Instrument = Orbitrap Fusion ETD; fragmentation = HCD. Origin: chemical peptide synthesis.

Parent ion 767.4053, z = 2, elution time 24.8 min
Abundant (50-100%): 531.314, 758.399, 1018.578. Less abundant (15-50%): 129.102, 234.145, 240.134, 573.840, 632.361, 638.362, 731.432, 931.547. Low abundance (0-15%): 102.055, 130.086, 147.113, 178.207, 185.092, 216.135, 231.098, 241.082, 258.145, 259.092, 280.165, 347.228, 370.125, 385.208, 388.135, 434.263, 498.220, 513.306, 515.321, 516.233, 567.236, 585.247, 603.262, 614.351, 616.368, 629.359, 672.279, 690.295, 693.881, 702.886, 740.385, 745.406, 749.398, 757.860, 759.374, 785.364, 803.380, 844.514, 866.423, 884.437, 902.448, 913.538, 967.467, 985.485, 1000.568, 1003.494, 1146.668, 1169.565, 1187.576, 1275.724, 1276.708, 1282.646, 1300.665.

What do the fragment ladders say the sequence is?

Charge 2+ and m/z 767.4053 put the neutral mass of the precursor at 1532.796 Da.

The y-ion series, read from the C-terminus, with a start of 19.018 (water plus a proton):
y1 147.113: +128.095 = K
y2 234.145: +87.032 = S
y3 347.228: +113.083 = L/I
y4 434.263: +87.035 = S
y5 531.314: +97.051 = P
y6 632.361: +101.047 = T
y7 731.432: +99.071 = V
y8 844.514: +113.082 = L/I
y9 931.547: +87.033 = S
y10 1018.578: +87.031 = S
y11 1146.668: +128.090 = K
y12 1275.724: +129.056 = E
MH+ minus the last y ion: 258.08 = perhaps E + E

b-ion ladder, read starting at the N-terminus, from a single proton (1.007):
b2 259.092: +258.085 = perhaps E + E
b3 388.135: +129.043 = E
b4 516.233: +128.098 = K
b5 603.262: +87.029 = S
b6 690.295: +87.033 = S
b7 803.380: +113.085 = L/I
b8 902.448: +99.068 = V
b9 1003.494: +101.046 = T
b11 1187.576: +184.082 = a gap that may be P + S (this step gives no order)
b12 1300.665: +113.089 = L/I
Final b -> MH+ less water: 215.13 = a gap that may be K + S (this step gives no order)

So far the sequence reads [258.085 Da]EKSSLVTPSLSK, with masses in place of the unread parts. Any L could be I.

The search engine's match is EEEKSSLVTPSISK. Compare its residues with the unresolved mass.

EE weighs 258.085, for the gap of 258.085.
Its calculated mass is 1532.793 Da, and the precursor gives 1532.796.

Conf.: 99%
Peak labels: a(1) (102.055) | y(1)-H2O (129.102) | y(1)-NH3 (130.086) | y(1) (147.113) | int PS (185.092) | y(2)-H2O (216.135) | a(2) (231.098) | y(2) (234.145) | int EK-H2O (240.134) | b(2)-H2O (241.082) | int EK (258.145) | b(2) (259.092) | y(3) (347.228) | b(3)-H2O (370.125) | int VTPS (385.208) | b(3) (388.135) | y(4) (434.263) | b(4)-H2O (498.220) | y(5)-H2O (513.306) | b(4) (516.233) | y(5) (531.314) | y(11) 2+ (573.840) | b(5)-H2O (585.247) | b(5) (603.262) | y(6)-H2O (614.351) | y(12)-H2O 2+ (629.359) | y(6) (632.361) | y(12) 2+ (638.362) | b(6)-H2O (672.279) | b(6) (690.295) | y(13)-H2O 2+ (693.881) | y(13) 2+ (702.886) | y(7) (731.432) | precursor-H2O 2+ (758.399) | b(7)-H2O (785.364) | b(7) (803.380) | y(8) (844.514) | b(8)-H2O (884.437) | b(8) (902.448) | y(9)-H2O (913.538) | y(9) (931.547) | b(9)-H2O (985.485) | y(10)-H2O (1000.568) | b(9) (1003.494) | y(10) (1018.578) | y(11) (1146.668) | b(11)-H2O (1169.565) | b(11) (1187.576) | y(12) (1275.724) | y(12) isotope (1276.708) | b(12)-H2O (1282.646) | b(12) (1300.665)